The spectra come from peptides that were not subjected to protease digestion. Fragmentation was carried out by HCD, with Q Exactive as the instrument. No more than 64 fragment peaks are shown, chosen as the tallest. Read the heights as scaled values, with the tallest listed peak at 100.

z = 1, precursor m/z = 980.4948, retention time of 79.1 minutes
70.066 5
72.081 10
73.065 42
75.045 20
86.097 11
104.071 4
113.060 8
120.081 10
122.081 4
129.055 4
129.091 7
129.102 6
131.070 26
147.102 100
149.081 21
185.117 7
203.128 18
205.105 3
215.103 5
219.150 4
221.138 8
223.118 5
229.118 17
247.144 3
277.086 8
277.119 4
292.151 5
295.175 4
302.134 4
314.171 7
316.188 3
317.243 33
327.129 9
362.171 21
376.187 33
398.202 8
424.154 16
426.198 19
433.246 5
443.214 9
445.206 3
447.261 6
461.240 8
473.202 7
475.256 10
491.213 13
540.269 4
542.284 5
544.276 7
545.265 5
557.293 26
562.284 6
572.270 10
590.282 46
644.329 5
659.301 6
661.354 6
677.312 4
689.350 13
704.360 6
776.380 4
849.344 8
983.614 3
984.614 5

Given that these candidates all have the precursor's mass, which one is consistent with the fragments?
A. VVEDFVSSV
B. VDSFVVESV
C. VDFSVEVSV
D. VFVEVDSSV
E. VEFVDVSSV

Choice E (VEFVDVSSV). Matched b and y fragment ions: 5 for A, 3 for B, 4 for C, 5 for D and 7 for E.

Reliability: very strong, 99%
Labelled peaks: 72.081 -> imm(V), 120.081 -> imm(F), 229.118 -> b2, 292.151 -> y3, 302.134 -> int DVS, 314.171 -> int VDV, 362.171 -> int FVD, 376.187 -> b3, 447.261 -> a4, 461.240 -> int FVDV, 475.256 -> b4, 491.213 -> int EFVD, 562.284 -> a5, 572.270 -> b5-H2O, 590.282 -> b5, 661.354 -> a6, 689.350 -> b6, 776.380 -> b7